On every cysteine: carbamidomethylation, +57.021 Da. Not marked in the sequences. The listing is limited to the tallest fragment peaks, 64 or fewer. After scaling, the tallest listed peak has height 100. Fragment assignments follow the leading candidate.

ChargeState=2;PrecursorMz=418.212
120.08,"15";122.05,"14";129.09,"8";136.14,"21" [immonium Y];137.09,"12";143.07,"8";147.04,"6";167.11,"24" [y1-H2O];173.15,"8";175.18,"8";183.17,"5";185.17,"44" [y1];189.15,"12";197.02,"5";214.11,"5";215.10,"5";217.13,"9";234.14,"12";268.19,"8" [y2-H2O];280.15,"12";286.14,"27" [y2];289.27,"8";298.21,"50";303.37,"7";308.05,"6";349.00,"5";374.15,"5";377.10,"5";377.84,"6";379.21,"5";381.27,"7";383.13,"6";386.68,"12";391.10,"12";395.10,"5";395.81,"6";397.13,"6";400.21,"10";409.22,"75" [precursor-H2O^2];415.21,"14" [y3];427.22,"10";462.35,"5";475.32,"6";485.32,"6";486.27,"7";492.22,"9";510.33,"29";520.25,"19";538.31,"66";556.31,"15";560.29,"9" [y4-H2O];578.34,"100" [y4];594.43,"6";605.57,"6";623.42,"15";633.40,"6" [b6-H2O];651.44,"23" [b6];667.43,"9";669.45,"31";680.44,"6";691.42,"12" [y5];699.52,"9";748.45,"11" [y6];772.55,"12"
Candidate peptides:
1) SGIYETR(+10.01) (prob. 0.99)
Chemical formula: C29[13C]6H56N6[15N]4O13; Calculated monoisotopic mass: 834.4111 Da; Cleavages seen: 6 of 6; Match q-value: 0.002; Source protein: AP-2 complex subunit mu (AP2M1, Q96CW1); Protein's organism: Homo sapiens; Stretches of unproven order: none

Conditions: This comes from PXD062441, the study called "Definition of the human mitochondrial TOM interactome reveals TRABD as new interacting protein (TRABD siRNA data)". In terms of species, the sample is from Homo sapiens. Recorded for this sample: strain: HEK293 Flp-In T-REx; material: whole cell lysate; medium: SILAC DMEM high glucose with 10% dialyzed FBS; time: 72 h after siRNA transfection; silac mix: TRABD siRNA versus non-targeting siRNA. Proteolytic enzyme: trypsin. The measurements used Orbitrap Ascend as the mass spectrometer and HCD for fragmentation. Fragments were measured at unit resolution, so match them within 0.5 m/z.